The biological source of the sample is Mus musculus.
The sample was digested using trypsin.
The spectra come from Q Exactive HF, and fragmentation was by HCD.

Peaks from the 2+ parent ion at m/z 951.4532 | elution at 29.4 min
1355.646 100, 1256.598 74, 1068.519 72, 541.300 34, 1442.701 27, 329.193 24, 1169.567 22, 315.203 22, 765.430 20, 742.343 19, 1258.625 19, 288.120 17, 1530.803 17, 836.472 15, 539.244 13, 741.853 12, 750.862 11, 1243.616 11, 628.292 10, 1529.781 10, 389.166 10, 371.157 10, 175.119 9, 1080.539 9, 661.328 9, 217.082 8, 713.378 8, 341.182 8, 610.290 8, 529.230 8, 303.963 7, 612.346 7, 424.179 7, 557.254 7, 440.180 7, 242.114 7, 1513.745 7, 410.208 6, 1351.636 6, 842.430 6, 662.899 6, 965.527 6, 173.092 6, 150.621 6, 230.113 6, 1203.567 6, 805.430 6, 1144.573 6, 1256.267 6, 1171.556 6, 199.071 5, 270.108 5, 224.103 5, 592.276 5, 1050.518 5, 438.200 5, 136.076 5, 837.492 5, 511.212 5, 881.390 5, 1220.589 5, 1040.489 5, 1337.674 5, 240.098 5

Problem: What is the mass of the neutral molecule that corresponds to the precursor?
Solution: M = (m/z − 1.00728) × 2 = 1900.892 Da.

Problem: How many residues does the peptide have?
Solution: Length: 19 residues.

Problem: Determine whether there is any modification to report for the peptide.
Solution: No modification to report.

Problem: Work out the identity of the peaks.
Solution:
315.20 → y_3 +PAK
541.30 → y_5 +PE
713.38 → y_7 +TA
842.43 → y_8 +E
1068.52 → y_10 +PE
1169.57 → y_11 +T
1256.60 → y_12 +S
1442.70 → y_14 +SV
1513.75 → y_15 +A
173.09 → b_2 +AT
389.17 → b_4 +SE
1050.52 → y_10-H2O
242.11 → b_3-H2O
371.16 → b_4-H2O
529.23 → b_6-H2O
628.29 → b_7-H2O
199.07 → internal SE-H2O
217.08 → internal SE
270.11 → internal SEA-H2O
288.12 → internal SEA

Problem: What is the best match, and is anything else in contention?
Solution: ATSEASVSTPEETAPEPAK
Probability: 99%

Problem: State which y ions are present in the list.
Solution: y3, y5, y7, y8, y10, y11, y12, y14 and y15.

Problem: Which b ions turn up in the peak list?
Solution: b2 and b4.

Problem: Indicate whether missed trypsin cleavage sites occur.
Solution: No site was missed.